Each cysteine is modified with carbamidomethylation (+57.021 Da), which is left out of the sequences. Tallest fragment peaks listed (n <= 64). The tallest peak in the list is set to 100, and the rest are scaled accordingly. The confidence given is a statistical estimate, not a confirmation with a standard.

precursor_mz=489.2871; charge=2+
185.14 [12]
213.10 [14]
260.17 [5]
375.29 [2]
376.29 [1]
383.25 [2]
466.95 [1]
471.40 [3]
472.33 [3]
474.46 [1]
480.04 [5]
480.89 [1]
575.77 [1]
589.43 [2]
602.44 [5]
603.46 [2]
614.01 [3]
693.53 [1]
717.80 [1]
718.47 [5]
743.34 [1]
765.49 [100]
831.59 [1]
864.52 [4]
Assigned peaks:
- y2 +LK, 260.17
- y3 +D, 375.29
- y5 +NI, 602.44
- y6 +Y, 765.49
- y6 2+, 383.25
- y7 +V, 864.52
- b2 +LV, 213.10
- b6, 718.47
- b7 +L, 831.59
- y4-NH3, 471.40
- a2, 185.14
Call: LVYNIDLK (confidence 99%)
Modified residues: none | Chemical formula: C46H76N10O13 | Monoisotopic mass: 976.5593 Da | Precursor error: +0.3 ppm | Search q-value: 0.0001 | Species: Staphylococcus aureus | Order not fixed by the main ion series: N4-I5

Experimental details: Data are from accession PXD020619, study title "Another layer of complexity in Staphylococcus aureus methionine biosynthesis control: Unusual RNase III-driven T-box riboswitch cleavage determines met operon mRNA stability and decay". The sample was prepared from Staphylococcus aureus subsp. aureus str. Newman. The study examines how a T-box riboswitch and RNase III/RNase J-mediated RNA decay control the methionine biosynthesis operon metICFE-mdh in Staphylococcus aureus. For proteomics, bacteria grown in chemically defined medium without methionine were given methionine and sampled over time, both for label-free protein quantification and for protein half-life determination by a SILAC-style heavy/light arginine and lysine medium switch. Cleavage enzyme: trypsin. The data were collected using CID fragmentation. MS2 resolution: low (0.5 m/z tolerance).